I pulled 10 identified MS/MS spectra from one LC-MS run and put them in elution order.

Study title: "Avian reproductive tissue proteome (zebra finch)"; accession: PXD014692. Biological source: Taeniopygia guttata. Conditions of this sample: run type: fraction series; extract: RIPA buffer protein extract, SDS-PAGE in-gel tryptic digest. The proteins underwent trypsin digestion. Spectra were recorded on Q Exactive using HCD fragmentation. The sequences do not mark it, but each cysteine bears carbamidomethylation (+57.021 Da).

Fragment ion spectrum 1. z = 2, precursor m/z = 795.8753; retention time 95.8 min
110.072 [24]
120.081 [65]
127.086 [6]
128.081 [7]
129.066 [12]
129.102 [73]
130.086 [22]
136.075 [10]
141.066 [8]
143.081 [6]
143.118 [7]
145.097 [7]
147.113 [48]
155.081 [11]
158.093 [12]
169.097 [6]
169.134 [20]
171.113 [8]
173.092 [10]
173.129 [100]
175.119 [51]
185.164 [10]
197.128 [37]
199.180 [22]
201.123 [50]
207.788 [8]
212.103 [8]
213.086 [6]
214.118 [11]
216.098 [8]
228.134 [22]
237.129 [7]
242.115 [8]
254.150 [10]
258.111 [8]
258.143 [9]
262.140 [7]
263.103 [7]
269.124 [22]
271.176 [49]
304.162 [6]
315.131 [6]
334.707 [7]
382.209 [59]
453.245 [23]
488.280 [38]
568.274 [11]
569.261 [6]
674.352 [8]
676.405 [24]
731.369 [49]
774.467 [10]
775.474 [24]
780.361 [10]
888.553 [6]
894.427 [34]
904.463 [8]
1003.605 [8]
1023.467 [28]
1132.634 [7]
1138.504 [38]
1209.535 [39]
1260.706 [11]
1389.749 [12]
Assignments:
175.119  y_1
304.162  y_2
488.280  y_4
674.352  y_6
731.369  y_7
894.427  y_8
1023.467  y_9
1138.504  y_10
1209.535  y_11
197.128  b_2
254.150  b_3
382.209  b_4
453.245  b_5
568.274  b_6
158.093  y_1-NH3
169.134  a_2
258.111  internal-ADA
315.131  internal-QAD
136.075  imm Y
Candidate peptides:
1. (+26)-IGGQADEYGADALER - 90%
Intensity explained: 38%
Backbone bonds with an ion: 11 of 14

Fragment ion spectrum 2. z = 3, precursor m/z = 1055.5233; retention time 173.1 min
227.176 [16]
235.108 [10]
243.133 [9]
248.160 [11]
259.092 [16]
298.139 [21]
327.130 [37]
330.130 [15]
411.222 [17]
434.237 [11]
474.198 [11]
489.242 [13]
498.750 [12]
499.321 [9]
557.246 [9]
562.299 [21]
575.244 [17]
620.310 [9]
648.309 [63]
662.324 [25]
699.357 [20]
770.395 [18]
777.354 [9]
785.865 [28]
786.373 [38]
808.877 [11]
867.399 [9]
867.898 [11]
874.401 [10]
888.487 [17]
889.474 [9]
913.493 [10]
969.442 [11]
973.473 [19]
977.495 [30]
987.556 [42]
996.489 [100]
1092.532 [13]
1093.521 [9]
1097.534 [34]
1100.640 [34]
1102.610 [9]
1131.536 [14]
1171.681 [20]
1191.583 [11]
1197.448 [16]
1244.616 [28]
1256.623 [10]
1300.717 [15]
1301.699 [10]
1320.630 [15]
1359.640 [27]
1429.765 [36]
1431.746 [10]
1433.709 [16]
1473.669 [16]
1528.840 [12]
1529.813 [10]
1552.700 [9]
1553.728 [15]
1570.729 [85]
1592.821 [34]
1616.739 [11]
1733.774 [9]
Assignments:
248.160  y_2
434.237  y_3
562.299  y_5
699.357  y_6
770.395  y_7
996.489  y_9
498.750  y_9++
1097.534  y_10
1244.616  y_11
1359.640  y_12
1473.669  y_13
1570.729  y_14
785.865  y_14++
1733.774  y_15
867.399  y_15++
499.321  b_5
888.487  b_8
987.556  b_9
1100.640  b_10
1171.681  b_11
1300.717  b_12
1429.765  b_13
1592.821  b_14
1552.700  y_14-H2O
777.354  y_14-NH3++
1320.630  b_24-H2O++
243.133  internal-LE
259.092  internal-EE
298.139  internal-PEA
327.130  internal-PND
330.130  internal-AEE
474.198  internal-PNDF
575.244  internal-PNDFT
786.373  y_14++ isotope
867.898  y_15++ isotope
Candidate peptides:
1. KLTGVM(ox)LEVIAEEYPNDFTPEAHGAWTK as its M+2 isotope - 99%
Intensity explained: 66%
Backbone bonds with an ion: 18 of 27

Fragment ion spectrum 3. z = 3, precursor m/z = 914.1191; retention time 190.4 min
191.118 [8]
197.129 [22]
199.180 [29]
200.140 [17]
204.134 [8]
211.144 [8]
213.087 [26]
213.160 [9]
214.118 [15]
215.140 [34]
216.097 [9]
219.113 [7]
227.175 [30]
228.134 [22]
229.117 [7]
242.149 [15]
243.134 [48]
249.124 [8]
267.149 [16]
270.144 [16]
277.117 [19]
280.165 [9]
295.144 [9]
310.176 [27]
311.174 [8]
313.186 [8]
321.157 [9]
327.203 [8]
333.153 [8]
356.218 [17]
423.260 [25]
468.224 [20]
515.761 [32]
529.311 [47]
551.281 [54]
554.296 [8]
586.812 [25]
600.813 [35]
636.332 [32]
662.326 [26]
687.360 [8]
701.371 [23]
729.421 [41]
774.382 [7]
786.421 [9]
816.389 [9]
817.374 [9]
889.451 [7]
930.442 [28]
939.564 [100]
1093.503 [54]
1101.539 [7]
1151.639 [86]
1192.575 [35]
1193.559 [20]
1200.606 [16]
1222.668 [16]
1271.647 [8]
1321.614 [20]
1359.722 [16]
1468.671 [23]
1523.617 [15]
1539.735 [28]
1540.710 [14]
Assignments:
310.176  y_2
423.260  y_3
554.296  y_4
701.371  y_5
816.389  y_6
930.442  y_7
1093.503  y_8
1192.575  y_9
1321.614  y_10
1468.671  y_11
1539.735  y_12
243.134  b_2
356.218  b_3
786.421  b_7
515.761  b_9++
1101.539  b_10
551.281  b_10++
1200.606  b_11
600.813  b_11++
1271.647  b_12
636.332  b_12++
774.382  b_14++
215.140  a_2
191.118  internal-AF-CO
213.160  internal-LV
219.113  internal-AF
229.117  internal-EV
242.149  internal-AVA
249.124  internal-FE-CO
277.117  internal-FE
Candidate peptides:
1. LELVHHGPM(ox)AVAFEVYNDFMLYK as its M+1 isotope - 95%
Intensity explained: 47%
Backbone bonds with an ion: 16 of 22

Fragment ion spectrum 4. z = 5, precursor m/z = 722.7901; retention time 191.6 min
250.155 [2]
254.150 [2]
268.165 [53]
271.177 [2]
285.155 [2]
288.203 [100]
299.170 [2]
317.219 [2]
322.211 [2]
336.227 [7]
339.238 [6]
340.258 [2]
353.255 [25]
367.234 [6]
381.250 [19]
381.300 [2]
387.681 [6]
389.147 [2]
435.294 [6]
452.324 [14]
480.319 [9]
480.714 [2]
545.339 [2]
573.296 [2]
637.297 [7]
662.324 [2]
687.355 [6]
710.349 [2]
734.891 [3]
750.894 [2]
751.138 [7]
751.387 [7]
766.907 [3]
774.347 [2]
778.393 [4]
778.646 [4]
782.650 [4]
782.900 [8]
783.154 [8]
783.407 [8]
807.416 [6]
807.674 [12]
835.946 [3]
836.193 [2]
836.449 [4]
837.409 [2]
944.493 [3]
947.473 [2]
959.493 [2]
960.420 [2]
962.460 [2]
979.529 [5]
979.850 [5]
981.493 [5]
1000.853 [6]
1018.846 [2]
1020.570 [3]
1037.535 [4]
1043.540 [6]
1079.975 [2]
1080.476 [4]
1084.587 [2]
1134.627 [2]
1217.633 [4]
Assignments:
288.203  y_2
637.297  y_5
387.681  y_6++
960.420  y_8
480.714  y_8++
268.165  b_3
381.250  b_4
480.319  b_5
271.177  y_2-NH3
573.296  y_5-CH4SO
250.155  b_3-H2O
353.255  a_4
452.324  a_5
285.155  internal-VQG
299.170  internal-QGL
Candidate peptides:
1. GPLLVQGLTLGGLRCSVIRDSLLVEGEHSM(ox)DLR as its M+3 isotope - 85%
2. something else - 15%
Intensity explained: 55%
Backbone bonds with an ion: 7 of 32

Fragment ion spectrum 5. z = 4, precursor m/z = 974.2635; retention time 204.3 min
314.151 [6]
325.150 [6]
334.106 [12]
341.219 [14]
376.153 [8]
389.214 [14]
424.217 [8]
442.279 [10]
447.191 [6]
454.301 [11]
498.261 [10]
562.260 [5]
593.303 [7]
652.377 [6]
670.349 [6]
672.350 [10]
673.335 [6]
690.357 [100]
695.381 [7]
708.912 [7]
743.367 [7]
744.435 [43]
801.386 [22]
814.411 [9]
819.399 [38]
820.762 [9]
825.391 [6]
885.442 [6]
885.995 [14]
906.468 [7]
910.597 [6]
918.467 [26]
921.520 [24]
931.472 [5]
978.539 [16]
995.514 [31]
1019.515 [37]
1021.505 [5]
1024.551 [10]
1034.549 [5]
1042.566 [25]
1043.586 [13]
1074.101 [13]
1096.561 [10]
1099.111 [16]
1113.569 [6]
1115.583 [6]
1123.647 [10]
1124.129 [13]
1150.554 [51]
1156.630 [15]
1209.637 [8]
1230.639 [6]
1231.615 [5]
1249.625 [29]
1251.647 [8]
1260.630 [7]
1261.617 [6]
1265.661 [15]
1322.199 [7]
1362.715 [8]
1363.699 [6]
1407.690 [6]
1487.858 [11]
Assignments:
389.214  y_4
593.303  y_6
690.357  y_7
819.399  y_8
918.467  y_9
1019.515  y_10
1150.554  y_11
1249.625  y_12
1362.715  y_13
906.468  y_34++++
341.219  b_4
454.301  b_5
652.377  b_13++
708.912  b_14++
1487.858  b_15
744.435  b_15++
885.995  b_17++
921.520  b_18++
978.539  b_19++
1042.566  b_20++
695.381  b_20+++
1099.111  b_21++
1156.630  b_22++
1265.661  b_24++
1322.199  b_25++
673.335  y_7-NH3
801.386  y_8-H2O
1231.615  y_12-H2O
334.106  internal-DM(ox)A
376.153  internal-IDM(ox)
447.191  internal-IDM(ox)A
Candidate peptides:
1. VGLAIKPGTTVEHLAPWANQIDM(ox)ALVMTVEPGFGGQK as its M+2 isotope - 99%
Intensity explained: 68%
Backbone bonds with an ion: 21 of 36

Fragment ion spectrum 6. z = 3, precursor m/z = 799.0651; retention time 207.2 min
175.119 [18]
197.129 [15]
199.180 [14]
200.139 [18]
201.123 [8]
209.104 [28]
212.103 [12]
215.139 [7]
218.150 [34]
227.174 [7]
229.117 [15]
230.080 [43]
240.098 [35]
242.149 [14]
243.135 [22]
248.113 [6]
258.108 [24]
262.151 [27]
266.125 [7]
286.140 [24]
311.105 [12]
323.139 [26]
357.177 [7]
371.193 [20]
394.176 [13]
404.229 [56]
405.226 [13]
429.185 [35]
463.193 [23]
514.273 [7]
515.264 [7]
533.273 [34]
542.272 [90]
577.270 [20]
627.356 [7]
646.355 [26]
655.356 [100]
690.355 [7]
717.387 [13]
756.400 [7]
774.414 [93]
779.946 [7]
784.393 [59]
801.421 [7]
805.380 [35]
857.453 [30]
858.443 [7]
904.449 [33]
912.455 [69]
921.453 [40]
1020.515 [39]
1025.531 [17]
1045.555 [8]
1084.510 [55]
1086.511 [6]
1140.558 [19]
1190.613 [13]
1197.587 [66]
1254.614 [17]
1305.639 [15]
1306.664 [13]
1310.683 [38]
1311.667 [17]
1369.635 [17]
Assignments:
218.150  y_2
404.229  y_3
533.273  y_4
646.355  y_5
717.387  y_6
774.414  y_7
921.453  y_8
1084.510  y_9
1254.614  y_11
1369.635  y_12
209.104  b_2
266.125  b_3
429.185  b_4
542.272  b_5
655.356  b_6
784.393  b_7
912.455  b_8
1025.531  b_9
1140.558  b_10
1197.587  b_11
1310.683  b_12
200.139  y_2-H2O
201.123  y_2-NH3
515.264  y_4-H2O
756.400  y_7-H2O
857.453  y_8-CH4SO
1020.515  y_9-CH4SO
1190.613  y_11-CH4SO
1305.639  y_12-CH4SO
248.113  b_3-H2O
514.273  a_5
199.180  internal-II-CO
215.139  internal-IE-CO
227.174  internal-II
229.117  internal-LD
240.098  internal-EQ-H2O
242.149  internal-QL
243.135  internal-IE
258.108  internal-EQ
286.140  internal-LDG
311.105  internal-YM(ox)
357.177  internal-QLD
371.193  internal-IEQ
Candidate peptides:
1. HAGYIIEQLDGLYM(ox)GALEWAK as its M+1 isotope - 99%
Intensity explained: 78%
Backbone bonds with an ion: 18 of 20

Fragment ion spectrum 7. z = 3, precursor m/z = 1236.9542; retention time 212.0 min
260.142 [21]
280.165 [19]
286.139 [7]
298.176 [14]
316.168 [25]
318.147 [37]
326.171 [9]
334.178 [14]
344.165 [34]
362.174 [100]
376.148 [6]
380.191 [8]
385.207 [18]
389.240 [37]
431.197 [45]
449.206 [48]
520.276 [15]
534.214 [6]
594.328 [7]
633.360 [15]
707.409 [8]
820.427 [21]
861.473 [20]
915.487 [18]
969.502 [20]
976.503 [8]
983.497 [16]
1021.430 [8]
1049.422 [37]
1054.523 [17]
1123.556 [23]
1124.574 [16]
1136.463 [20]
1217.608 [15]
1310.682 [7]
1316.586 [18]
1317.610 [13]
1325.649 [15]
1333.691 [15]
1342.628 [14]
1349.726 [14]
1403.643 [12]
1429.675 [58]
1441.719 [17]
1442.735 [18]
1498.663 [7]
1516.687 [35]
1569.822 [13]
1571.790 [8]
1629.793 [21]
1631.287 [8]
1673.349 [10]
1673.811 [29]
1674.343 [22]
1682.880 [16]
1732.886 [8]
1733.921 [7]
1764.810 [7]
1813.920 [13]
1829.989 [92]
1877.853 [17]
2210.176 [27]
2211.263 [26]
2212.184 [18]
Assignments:
389.240  y_3
520.276  y_4
633.360  y_5
861.473  y_7
976.503  y_8
1123.556  y_9
1349.726  y_11
1732.886  y_15
1829.989  y_16
915.487  y_16++
2210.176  y_20
1629.793  y_30++
1673.349  y_31++
362.174  b_3
449.206  b_4
1764.810  b_17
1877.853  b_18
298.176  b_3-CH4SO
344.165  b_3-H2O
385.207  b_4-CH4SO
431.197  b_4-H2O
334.178  a_3
260.142  internal-MK
376.148  internal-PDY
380.191  internal-PPNA
594.328  internal-PPNATL
Candidate peptides:
1. M(ox)TISPDYAYGSTGHPGIIPPNATLIFDVELMKLE as its M+2 isotope - 90%
Intensity explained: 49%
Backbone bonds with an ion: 13 of 33

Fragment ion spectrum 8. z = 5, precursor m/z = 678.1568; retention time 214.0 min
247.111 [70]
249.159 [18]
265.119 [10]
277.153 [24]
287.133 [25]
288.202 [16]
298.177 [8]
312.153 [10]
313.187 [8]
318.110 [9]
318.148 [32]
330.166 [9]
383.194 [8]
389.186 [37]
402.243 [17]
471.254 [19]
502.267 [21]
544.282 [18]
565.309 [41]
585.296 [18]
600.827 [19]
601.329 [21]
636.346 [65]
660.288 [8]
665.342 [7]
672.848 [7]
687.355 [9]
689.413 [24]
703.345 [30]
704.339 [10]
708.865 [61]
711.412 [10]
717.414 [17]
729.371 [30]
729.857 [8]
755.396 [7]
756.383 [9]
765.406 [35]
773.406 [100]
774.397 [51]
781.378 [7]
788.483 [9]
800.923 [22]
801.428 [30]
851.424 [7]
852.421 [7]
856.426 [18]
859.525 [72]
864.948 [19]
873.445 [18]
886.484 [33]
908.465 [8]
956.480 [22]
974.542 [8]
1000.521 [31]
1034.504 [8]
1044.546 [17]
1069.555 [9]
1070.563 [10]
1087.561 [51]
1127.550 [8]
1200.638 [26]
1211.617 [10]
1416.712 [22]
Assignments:
288.202  y_2
402.243  y_3
565.309  y_4
636.346  y_5
773.406  y_6
886.484  y_7
1000.521  y_8
1087.561  y_9
544.282  y_9++
1200.638  y_10
600.827  y_10++
665.342  y_11++
1416.712  y_12
708.865  y_12++
765.406  y_13++
800.923  y_14++
864.948  y_15++
908.465  y_16++
247.111  b_2
318.148  b_3
389.186  b_4
502.267  b_5
703.345  b_7
873.445  b_9
729.371  b_14++
1069.555  y_9-H2O
756.383  b_8-H2O
856.426  b_9-NH3
287.133  internal-SQA
312.153  internal-LSE-H2O
313.187  internal-QAL
330.166  internal-LSE
471.254  internal-KNLD
601.329  y_10++ isotope
801.428  y_14++ isotope
1070.563  y_9-H2O isotope
Candidate peptides:
1. VM(ox)AALSNAVKNLDNLSQALSELSNLHAYNLR as its M+1 isotope - 90%
Intensity explained: 70%
Backbone bonds with an ion: 22 of 30

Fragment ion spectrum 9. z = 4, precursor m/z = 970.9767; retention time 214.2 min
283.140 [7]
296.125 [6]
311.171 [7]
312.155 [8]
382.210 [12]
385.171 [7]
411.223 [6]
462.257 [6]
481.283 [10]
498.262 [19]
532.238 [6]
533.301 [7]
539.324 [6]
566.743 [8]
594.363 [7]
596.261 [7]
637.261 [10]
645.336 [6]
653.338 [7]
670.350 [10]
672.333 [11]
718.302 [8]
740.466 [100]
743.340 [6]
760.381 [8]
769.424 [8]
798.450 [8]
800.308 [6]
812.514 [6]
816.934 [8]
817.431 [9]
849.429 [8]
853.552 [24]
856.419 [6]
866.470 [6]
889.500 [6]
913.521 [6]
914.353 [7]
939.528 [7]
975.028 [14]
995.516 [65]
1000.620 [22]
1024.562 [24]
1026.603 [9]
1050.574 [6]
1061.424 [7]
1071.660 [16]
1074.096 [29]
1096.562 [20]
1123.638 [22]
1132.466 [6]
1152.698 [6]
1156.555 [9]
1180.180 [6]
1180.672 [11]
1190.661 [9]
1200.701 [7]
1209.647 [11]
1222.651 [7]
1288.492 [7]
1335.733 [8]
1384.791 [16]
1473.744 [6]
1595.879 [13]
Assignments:
740.466  y_7
853.552  y_8
1000.620  y_9
1071.660  y_10
1200.701  y_11
1384.791  y_13
1595.879  y_15
798.450  y_15++
637.261  b_5
914.353  b_7
1061.424  b_8
1132.466  b_9
312.155  b_3-CH4SO
283.140  internal-PAN
382.210  internal-PANV
385.171  internal-PSEA
532.238  internal-PSEAF
594.363  internal-PANVVL
Candidate peptides:
1. M(ox)LDNFYNFASSFAVTQAQMTPNPSEAFIPANVVLK as its M+2 isotope - 85%
2. something else - 15%
Intensity explained: 37%
Backbone bonds with an ion: 11 of 34

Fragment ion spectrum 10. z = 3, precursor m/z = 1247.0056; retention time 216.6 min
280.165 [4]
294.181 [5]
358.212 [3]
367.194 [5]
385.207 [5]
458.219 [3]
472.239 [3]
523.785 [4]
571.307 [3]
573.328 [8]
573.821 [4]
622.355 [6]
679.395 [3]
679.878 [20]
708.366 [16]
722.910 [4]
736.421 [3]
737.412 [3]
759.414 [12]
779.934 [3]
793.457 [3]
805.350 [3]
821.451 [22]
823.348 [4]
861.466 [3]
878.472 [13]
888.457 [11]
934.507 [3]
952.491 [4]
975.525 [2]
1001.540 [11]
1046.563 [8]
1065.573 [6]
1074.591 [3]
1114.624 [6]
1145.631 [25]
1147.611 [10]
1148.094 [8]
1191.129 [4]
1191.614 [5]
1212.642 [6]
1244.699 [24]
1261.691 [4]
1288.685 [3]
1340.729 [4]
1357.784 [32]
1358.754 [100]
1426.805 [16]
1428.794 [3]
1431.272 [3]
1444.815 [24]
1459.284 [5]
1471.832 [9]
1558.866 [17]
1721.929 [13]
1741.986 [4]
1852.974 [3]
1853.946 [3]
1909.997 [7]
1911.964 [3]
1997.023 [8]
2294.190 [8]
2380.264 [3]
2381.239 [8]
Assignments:
294.181  y_2
622.355  y_5
759.414  y_6
888.457  y_7
1001.540  y_8
1114.624  y_9
1261.691  y_10
1358.754  y_11
679.878  y_11++
1471.832  y_12
736.421  y_12++
1558.866  y_13
779.934  y_13++
1721.929  y_14
861.466  y_14++
1852.974  y_15
1909.997  y_16
1997.023  y_17
2294.190  y_20
2381.239  y_21
1459.284  y_27++
571.307  b_6
708.366  b_7
821.451  b_8
878.472  b_9
975.525  b_10
1046.563  b_11
523.785  b_11++
1145.631  b_12
1244.699  b_13
1357.784  b_14
679.395  b_14++
1444.815  b_15
722.910  b_15++
1741.986  b_18
2380.264  b_24
1340.729  y_11-H2O
1288.685  y_23-NH3++
1426.805  b_15-H2O
793.457  a_8
358.212  internal-LPF
385.207  internal-ISPS
Candidate peptides:
1. AVSEALHLGPAVVISPSLSGMYSLPFLLEHSQLFK as its M+1 isotope - 99%
Intensity explained: 83%
Backbone bonds with an ion: 24 of 34